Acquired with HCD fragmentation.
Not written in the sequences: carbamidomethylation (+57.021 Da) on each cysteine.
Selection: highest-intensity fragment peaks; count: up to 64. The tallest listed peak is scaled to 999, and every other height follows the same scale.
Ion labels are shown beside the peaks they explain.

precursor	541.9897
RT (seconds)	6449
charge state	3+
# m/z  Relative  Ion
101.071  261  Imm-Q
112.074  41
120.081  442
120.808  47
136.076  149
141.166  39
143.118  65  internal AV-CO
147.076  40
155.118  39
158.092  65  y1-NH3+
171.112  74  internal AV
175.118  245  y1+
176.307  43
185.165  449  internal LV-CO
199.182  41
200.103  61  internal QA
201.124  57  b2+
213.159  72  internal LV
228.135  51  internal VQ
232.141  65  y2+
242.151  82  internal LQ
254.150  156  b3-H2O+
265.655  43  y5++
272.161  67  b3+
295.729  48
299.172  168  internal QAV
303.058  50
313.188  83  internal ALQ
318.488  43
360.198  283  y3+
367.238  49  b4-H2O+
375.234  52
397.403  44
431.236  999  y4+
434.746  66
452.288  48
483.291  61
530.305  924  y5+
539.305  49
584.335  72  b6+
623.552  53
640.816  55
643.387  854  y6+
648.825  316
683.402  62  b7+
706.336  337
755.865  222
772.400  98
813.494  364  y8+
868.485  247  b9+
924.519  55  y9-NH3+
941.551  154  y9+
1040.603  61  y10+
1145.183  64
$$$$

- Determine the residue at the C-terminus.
  Arginine, R.

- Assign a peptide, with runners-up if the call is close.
  1. LSALQAVQGLLVAQGR (firm, 99%)

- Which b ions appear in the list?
  b2, b3, b6, b7 and b9.